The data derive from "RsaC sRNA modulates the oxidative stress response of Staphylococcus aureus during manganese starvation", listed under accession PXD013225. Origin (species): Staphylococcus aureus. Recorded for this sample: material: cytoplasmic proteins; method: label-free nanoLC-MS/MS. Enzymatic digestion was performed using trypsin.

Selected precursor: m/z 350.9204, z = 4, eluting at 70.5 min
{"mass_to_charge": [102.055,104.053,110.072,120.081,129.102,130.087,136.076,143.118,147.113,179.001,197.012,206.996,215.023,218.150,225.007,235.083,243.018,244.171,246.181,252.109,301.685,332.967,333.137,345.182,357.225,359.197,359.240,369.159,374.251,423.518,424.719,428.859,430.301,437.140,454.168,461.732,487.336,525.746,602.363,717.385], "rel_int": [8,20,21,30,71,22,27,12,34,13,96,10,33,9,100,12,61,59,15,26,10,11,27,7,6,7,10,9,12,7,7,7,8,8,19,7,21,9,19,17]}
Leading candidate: VNHSDMDDLRAK
Conf.: 99%
Could also be: none
PTMs: none
Theoretical neutral mass: 1399.6514 Da
Error: +0.8 ppm
Explained intensity: 40%
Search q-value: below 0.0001
Source protein: Putative pyridoxal phosphate-dependent acyltransferase (SAV0550, P60121)
Location: 152-163
Taxon: Staphylococcus aureus
Neutral mass: 1399.652 Da
Assignments: Imm-M = 104.053 | Imm-H = 110.072 | y1-H2O = 129.102 | y1-NH3 = 130.087 | y1 = 147.113 | y2 = 218.150 | y4(2+) = 244.171 | y5(2+) = 301.685 | y3-NH3 = 357.225 | y6(2+) = 359.197 | y3 = 374.251 | y7(2+) = 424.719 | int NHSD = 454.168 | y4 = 487.336 | y9(2+) = 525.746 | y5 = 602.363 | y6 = 717.385